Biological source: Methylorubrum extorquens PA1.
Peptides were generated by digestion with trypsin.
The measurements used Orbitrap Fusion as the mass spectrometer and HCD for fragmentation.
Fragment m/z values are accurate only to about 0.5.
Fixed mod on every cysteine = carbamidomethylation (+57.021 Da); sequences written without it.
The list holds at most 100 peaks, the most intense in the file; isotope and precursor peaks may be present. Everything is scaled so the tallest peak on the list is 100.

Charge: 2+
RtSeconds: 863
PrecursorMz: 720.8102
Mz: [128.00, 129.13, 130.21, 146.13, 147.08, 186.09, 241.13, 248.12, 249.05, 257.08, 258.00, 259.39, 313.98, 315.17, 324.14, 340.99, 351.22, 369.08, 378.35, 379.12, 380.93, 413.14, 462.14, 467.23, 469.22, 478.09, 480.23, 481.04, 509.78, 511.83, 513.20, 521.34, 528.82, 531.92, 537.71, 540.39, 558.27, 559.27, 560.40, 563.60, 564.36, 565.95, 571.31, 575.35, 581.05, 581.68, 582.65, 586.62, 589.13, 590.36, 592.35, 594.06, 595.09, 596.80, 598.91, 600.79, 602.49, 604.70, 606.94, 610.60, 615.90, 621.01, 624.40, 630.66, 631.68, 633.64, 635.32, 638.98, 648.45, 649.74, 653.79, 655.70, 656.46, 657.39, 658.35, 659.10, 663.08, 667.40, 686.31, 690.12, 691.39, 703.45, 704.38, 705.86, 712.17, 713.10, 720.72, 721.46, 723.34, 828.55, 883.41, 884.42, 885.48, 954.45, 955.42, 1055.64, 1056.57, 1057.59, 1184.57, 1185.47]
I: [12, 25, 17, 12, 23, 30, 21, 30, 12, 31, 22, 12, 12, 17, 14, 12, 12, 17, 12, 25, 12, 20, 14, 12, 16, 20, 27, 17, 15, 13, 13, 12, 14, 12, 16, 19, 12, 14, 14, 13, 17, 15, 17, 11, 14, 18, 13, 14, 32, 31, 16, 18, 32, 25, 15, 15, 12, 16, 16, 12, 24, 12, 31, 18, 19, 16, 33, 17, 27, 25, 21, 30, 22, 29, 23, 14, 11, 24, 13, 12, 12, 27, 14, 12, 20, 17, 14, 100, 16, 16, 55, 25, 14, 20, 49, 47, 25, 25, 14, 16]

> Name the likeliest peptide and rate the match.
- AGQETACQDTMTK: almost certain, 99%

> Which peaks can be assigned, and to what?
m/z 129.13: b2
m/z 147.08: y1
m/z 248.12: y2
m/z 257.08: b3
m/z 369.08: b4-NH3
m/z 379.12: y3
m/z 462.14: y4-H2O
m/z 469.22: b5-H2O
m/z 480.23: y4
m/z 558.27: b6
m/z 595.09: y5
m/z 712.17: prec-H2O²⁺
m/z 723.34: y6
m/z 883.41: y7
m/z 884.42: y7 M+1
m/z 954.45: y8
m/z 1055.64: y9
m/z 1056.57: y9 M+1
m/z 1184.57: y10